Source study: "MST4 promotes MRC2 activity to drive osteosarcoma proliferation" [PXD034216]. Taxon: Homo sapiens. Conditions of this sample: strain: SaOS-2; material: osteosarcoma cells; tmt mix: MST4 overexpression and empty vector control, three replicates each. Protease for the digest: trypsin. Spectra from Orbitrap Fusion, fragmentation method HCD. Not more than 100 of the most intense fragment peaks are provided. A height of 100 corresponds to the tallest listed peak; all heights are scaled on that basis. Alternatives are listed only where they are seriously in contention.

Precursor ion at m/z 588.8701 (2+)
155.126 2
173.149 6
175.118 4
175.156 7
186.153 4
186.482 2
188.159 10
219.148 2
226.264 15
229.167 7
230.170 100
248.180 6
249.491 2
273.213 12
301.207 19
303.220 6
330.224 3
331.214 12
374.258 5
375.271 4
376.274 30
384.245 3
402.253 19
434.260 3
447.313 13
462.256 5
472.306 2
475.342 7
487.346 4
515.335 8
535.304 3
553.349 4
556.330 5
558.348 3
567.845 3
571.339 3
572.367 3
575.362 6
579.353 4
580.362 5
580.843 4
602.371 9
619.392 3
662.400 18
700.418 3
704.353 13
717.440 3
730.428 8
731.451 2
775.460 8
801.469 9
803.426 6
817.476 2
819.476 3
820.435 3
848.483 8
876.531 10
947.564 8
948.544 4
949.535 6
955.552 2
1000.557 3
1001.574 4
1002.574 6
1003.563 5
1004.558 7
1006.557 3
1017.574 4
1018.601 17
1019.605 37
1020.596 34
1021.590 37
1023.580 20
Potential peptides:
* [TMT6plex]-ATISQAK[TMT6plex]: 0.98
Modified residues: a TMT 6/10/11-plex tag on the N-terminus and a TMT 6/10/11-plex tag on K7
Chemical formula: C46[13C]8H95N11[15N]2O15
Calculated monoisotopic mass: 1175.7280 Da
Intensity explained: 42%
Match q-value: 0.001
Protein match: Terminal uridylyltransferase 4 (TUT4, Q5TAX3)
Position in protein: 111-117
Neutral mass: 1175.726 Da
Order not fixed by the main ion series: none
Peak identities: 376.274: y(1), 447.313: y(2), 575.362: y(3), 662.400: y(4), 876.531: y(6), 301.207: b(1), 402.253: b(2), 515.335: b(3), 602.371: b(4), 730.428: b(5), 801.469: b(6), 558.348: y(3)-NH3, 384.245: b(2)-H2O, 273.213: a(1), 374.258: a(2), 487.346: a(3), 580.362: precursor-NH3 2+, 230.170: cleaved tag